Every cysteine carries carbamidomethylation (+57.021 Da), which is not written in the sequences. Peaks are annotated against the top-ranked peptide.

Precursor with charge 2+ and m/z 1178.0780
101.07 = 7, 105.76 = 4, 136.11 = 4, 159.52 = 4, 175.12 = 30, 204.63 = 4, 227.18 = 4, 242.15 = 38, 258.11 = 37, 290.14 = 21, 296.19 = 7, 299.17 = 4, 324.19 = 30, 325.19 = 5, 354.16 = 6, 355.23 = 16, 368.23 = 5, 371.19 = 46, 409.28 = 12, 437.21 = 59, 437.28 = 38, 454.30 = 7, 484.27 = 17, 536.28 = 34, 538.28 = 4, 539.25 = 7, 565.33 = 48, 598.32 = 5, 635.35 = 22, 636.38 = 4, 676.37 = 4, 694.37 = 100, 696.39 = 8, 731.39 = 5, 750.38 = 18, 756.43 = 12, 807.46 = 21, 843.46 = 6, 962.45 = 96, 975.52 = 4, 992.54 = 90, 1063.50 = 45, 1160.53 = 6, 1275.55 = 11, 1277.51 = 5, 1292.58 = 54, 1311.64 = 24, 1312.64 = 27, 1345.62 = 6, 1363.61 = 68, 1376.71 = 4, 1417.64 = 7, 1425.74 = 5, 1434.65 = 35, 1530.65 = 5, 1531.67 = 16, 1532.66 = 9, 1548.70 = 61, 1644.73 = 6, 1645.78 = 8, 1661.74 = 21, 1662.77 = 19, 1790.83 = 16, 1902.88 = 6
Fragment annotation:
- 694.37: b(6)
- 962.45: y(8)
- 992.54: b(9)
- 1363.61: y(12)
- 1548.70: y(14)
- 437.21: y(3)
- 1292.58: y(11)
- 565.33: b(5)
- 371.19: int LQE
- 1063.50: y(9)
- 242.15: int LQ
- 437.28: b(4)
- 258.11: int QE
- 1434.65: y(13)
- 536.28: y(4)
- 175.12: y(1)
- 324.19: b(3)
- 635.35: y(5)
- 290.14: y(2)
- 807.46: b(7)
- 750.38: y(6)
- 484.27: int ILQE
- 355.23: int ILQ
- 1790.83: y(16)
- 1531.67: y(14)-NH3
- 409.28: a(4)
- 1275.55: y(11)-NH3
- 101.07: immonium Q
- 1417.64: y(13)-NH3
- 296.19: a(3)
- 454.30: int VILQ
- 1160.53: y(10)-H2O
- 1644.73: y(15)-NH3
- 975.52: b(9)-NH3
- 227.18: int IL
Proposed sequence: [Gln->pyro-Glu]-QVILQEINAANDTPDDVVFDR
Probability: 99%
Matched intensity: 83%
Bonds covered: 16 of 20
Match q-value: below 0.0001
Order not shown by the fragments: Q1-I3, N11-D12, P14-D15

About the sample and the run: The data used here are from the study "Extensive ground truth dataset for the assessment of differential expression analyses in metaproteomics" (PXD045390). Proteolysis was carried out with trypsin. The instrument in this experiment was Orbitrap Exploris 480; ions were fragmented by HCD.